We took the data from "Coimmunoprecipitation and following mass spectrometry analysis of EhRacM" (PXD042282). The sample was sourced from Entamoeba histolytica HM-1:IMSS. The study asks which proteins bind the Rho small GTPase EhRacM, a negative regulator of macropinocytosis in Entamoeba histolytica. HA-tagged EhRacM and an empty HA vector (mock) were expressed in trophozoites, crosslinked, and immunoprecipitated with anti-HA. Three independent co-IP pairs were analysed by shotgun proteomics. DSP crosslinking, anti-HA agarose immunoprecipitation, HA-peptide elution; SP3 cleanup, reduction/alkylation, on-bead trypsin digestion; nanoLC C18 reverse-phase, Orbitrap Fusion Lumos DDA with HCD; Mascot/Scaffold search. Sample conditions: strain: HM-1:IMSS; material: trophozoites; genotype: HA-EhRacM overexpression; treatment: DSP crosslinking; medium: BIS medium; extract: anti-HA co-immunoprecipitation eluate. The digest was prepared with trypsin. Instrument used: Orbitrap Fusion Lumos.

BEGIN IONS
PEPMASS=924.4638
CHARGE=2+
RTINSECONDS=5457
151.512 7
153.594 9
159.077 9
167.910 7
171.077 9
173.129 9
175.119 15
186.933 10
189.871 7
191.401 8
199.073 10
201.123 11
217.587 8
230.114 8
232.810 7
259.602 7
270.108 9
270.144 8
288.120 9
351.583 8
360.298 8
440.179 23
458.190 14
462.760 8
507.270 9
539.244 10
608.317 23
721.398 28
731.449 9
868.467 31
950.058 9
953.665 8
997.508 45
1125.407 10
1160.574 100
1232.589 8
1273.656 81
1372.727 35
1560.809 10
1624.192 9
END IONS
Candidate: ASESTVLYEFLTNFAR (0.99)
Modifications: none
Formula: C84H126N20O27
Error: +1.6 ppm
Backbone bonds with an ion: 11 of 15
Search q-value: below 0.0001
Source protein: Exportin 1 family protein (EHI_107080, C4M149)
Location: 347-362
Order not fixed by the main ion series: A1-S2, S4-T5, N13-A15
Interpreted peaks:
* 159.08 = b2
* 173.13 = TV-28 internal
* 175.12 = y1
* 201.12 = TV internal
* 270.11 = b3-18
* 288.12 = b3
* 440.18 = YEF internal
* 458.19 = b5-18
* 507.27 = y4
* 608.32 = y5
* 721.40 = y6
* 868.47 = y7
* 997.51 = y8
* 1160.57 = y9
* 1273.66 = y10
* 1372.73 = y11
* 1560.81 = y13